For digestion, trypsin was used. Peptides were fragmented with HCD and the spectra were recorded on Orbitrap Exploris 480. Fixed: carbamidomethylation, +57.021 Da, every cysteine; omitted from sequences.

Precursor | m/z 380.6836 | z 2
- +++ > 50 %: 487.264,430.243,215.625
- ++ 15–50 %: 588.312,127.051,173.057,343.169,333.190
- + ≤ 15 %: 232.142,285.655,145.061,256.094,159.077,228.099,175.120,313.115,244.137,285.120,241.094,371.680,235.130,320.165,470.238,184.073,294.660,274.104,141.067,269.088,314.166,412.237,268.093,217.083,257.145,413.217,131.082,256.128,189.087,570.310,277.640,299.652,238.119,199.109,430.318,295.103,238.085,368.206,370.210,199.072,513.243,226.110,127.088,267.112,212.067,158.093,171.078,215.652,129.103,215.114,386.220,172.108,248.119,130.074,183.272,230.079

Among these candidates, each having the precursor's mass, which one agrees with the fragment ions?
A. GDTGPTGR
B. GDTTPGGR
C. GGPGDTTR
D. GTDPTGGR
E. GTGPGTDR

Choose A, GDTGPTGR. Matched b and y ions stand at 11 for A, 9 for B, 1 for C, 6 for D and 2 for E.

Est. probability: 99%
Peak labels: 131.082 is internal TG-CO, 141.067 is internal TG-H2O, 145.061 is a2, 158.093 is y1-NH3, 159.077 is internal TG, 173.057 is b2, 175.120 is y1, 189.087 is internal DT-CO, 199.072 is internal DT-H2O, 199.109 is internal PT, 215.114 is y2-NH3, 215.625 is y4++, 217.083 is internal DT, 232.142 is y2, 235.130 is y5-H2O++, 244.137 is y5++, 256.094 is b3-H2O, 274.104 is b3, 285.655 is y6-H2O++, 294.660 is y6++, 313.115 is b4-H2O, 333.190 is y3, 343.169 is y7-H2O++, 371.680 is precursor-H2O++, 413.217 is y4-NH3, 430.243 is y4, 470.238 is y5-NH3, 487.264 is y5, 588.312 is y6